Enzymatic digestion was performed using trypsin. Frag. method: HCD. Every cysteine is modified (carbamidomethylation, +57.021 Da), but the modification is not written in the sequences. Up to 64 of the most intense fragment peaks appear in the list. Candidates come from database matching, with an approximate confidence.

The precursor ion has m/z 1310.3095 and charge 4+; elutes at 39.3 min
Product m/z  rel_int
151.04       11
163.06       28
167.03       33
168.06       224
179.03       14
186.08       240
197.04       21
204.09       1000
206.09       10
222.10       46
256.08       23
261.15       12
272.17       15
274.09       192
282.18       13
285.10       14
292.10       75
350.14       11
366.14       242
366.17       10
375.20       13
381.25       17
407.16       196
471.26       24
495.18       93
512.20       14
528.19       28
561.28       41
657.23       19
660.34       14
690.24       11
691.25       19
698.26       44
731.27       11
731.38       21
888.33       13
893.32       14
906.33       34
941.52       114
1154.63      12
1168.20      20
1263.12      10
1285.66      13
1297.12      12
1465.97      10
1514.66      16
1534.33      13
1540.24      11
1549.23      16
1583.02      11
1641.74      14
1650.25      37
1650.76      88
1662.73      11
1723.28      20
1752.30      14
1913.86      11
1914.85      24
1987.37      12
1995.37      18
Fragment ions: 261.15 (y3); 375.20 (y4); 561.28 (y5); 660.34 (y6); 731.38 (y7); 941.52 (y9); 471.26 (y9++); 1154.63 (y11); 1285.66 (y12); 285.10 (b2); 691.25 (b5); 906.33 (b7); 888.33 (b7-H2O); 168.06 (HexNAc-2H2O); 186.08 (HexNAc-H2O); 204.09 (HexNAc); 274.09 (NeuAc-H2O); 292.10 (NeuAc); 366.14 (HexHexNAc); 512.20 (HexHexNAcFuc); 528.19 (Hex2HexNAc); 657.23 (HexHexNAcNeuAc); 1168.20 (Y2+++); 1650.25 (Y1++); 1723.28 (Y1+Fuc++); 1913.86 (Y4++); 282.18 (int. PIA); 381.25 (int. VPIA); 1650.76 (Y1++ 13C)
Potential peptides:
  M[+15.9949]HYDQSQPPYYN[+2141.7880]VTAMNVPIAVWNGGK: 90%
PTMs: oxidation on M1 and an N-glycan of composition HexNAc6Hex3Fuc1NeuAc1 on N12 | Theoretical neutral mass: 5237.2150 Da | Share of listed intensity explained: 77% | Cleavages seen: 11 of 26 | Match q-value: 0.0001 | Precursor neutral mass: 5237.209 Da | Residues whose order the peaks leave open: M1-H2, Y3-Q5, S6-Q7, P8-A15, N17-V18, P19-I20, G25-K27